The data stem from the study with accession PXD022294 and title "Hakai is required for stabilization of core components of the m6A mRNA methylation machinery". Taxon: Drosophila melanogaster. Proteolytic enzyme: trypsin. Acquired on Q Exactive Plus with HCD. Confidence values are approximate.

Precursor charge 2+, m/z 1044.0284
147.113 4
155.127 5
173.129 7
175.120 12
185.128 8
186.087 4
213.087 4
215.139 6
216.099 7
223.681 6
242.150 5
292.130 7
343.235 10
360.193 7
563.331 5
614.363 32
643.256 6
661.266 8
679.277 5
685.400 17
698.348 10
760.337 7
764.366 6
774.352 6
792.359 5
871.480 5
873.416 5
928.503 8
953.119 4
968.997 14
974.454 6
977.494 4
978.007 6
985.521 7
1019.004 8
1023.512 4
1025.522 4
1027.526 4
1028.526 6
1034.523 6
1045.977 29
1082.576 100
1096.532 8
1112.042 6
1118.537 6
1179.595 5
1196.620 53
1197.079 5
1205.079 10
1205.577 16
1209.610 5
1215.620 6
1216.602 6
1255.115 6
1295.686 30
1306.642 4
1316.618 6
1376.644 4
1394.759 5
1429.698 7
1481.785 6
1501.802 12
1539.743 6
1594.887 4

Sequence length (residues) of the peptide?
19 amino acid residues.

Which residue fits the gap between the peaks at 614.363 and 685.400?
That is a gap of 71.037, so it matches alanine (A) (residue mass 71.037).

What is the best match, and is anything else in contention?
1) ITYC(nem)SVVNPGGWAPASALR	99%

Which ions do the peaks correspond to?
175.120,y(1)
185.128,int(AL)
215.139,b(2)
360.193,b(3)-H2O
614.363,y(6)
685.400,y(7)
764.366,a(6)
774.352,b(6)-H2O
792.359,b(6)
871.480,y(8)
873.416,b(7)-H2O
928.503,y(9)
985.521,y(10)
1082.576,y(11)
1179.595,y(12)-NH3
1196.620,y(12)
1295.686,y(13)
1394.759,y(14)
1481.785,y(15)

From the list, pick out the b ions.
b2 and b6.

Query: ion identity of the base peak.
m/z 1082.576 corresponds to y(11), i.e. the last 11 residues (PGGWAPASALR), charge 1+.

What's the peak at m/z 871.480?
Ion: y(8). m/z: 871.480. Corresponds to the last 8 residues (WAPASALR), charge 1+.